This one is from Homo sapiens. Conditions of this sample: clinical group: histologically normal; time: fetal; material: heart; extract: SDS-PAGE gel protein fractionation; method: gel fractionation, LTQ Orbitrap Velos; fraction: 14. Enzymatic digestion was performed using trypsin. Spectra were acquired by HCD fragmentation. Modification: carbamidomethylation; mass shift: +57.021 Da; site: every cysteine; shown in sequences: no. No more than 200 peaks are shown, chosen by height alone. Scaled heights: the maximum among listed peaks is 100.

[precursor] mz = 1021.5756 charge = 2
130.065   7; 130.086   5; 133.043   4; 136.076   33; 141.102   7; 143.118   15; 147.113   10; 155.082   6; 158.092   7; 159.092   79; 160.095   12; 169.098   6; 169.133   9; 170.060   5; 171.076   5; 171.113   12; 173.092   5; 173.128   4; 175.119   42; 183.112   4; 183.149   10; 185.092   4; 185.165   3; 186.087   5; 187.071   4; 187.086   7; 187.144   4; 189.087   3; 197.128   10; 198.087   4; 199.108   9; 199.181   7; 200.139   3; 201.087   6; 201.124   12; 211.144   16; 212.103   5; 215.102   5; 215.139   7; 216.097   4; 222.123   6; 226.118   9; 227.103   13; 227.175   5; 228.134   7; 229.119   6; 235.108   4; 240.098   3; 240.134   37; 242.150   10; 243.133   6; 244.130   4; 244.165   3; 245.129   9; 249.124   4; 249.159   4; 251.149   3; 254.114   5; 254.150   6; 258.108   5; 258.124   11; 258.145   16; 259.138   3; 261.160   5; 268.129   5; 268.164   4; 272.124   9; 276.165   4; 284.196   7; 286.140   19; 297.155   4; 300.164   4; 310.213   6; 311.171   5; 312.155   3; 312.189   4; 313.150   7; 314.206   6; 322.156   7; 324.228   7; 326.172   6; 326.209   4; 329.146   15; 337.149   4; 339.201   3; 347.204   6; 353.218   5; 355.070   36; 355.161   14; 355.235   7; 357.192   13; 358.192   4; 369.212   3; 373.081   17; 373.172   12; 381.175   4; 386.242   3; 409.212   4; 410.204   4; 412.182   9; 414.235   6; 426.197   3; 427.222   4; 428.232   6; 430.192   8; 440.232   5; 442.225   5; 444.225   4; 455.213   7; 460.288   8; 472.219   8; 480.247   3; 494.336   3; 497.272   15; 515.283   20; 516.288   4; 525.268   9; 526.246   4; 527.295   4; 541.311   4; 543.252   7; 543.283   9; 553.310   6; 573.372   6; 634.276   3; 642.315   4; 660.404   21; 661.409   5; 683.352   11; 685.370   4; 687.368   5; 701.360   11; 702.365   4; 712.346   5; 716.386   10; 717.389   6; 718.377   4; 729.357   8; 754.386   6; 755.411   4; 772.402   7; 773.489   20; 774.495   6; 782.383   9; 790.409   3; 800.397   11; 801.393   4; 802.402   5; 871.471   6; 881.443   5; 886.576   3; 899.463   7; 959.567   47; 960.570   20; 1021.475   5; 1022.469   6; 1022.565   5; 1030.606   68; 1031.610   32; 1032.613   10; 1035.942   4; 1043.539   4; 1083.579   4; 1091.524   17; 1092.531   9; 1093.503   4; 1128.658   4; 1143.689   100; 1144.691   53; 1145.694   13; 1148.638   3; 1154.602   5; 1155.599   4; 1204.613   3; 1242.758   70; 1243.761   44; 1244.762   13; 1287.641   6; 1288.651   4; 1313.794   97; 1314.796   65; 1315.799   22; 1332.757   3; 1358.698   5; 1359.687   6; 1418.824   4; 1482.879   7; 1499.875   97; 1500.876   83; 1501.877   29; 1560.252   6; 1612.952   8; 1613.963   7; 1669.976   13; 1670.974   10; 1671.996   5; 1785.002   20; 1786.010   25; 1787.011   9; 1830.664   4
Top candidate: EKDGLWAVLAWLSILATR (99%)
Calculated mass: 2041.1360 Da | Error: +0.3 ppm | Backbone bonds with an ion: 16 of 17 | Taxon: Homo sapiens | Observed mass: 2041.137 Da
Fragment assignments: {"1143.689": "y10", "1313.794": "y12", "1499.875": "y13", "1500.876": "y13 iso1", "159.092": "immonium W", "1242.758": "y11", "1030.606": "y9", "1314.796": "y12 iso1", "1144.691": "y10 iso1", "959.567": "y8", "1243.761": "y11 iso1", "175.119": "y1", "240.134": "b2-H2O", "1031.610": "y9 iso1", "1501.877": "y13 iso2", "1786.010": "y16 iso1", "1315.799": "y12 iso2", "660.404": "y6", "515.283": "a5", "1785.002": "y16", "773.489": "y7", "960.570": "y8 iso1", "286.140": "internal DGL", "258.145": "b2", "143.118": "internal GL-CO", "355.161": "b3-H2O", "1145.694": "y10 iso2", "357.192": "internal GLW", "1244.762": "y11 iso2", "1669.976": "y15", "171.113": "internal GL", "201.124": "internal LS", "373.172": "b3", "160.095": "immonium W iso1", "800.397": "b7", "701.360": "a6", "258.124": "internal WA", "1032.613": "y9 iso2", "1670.974": "y15 iso1", "543.283": "b5", "412.182": "b4-H2O", "525.268": "b5-H2O", "1787.011": "y16 iso2", "782.383": "b7-H2O", "460.288": "y4", "472.219": "internal DGLW", "430.192": "b4", "729.357": "b6", "1612.952": "y14", "1613.963": "y14 iso1", "899.463": "b8", "158.092": "y1-NH3", "199.181": "internal IL-CO", "355.235": "internal AVLA", "772.402": "a7", "284.196": "internal AVL", "573.372": "y5", "347.204": "y3", "428.232": "internal GLWA", "871.471": "a8", "155.082": "internal AT-H2O", "774.495": "y7 iso1", "414.235": "internal KDGL", "314.206": "internal LSI", "227.175": "internal IL", "173.092": "internal AT", "661.409": "y6 iso1", "244.130": "internal KD", "358.192": "internal GLW iso1", "173.128": "internal LS-CO", "183.112": "internal LS-H2O", "702.365": "a6 iso1", "526.246": "b5-NH3", "1083.579": "b10", "516.288": "a5 iso1", "276.165": "y2", "259.138": "y2-NH3"}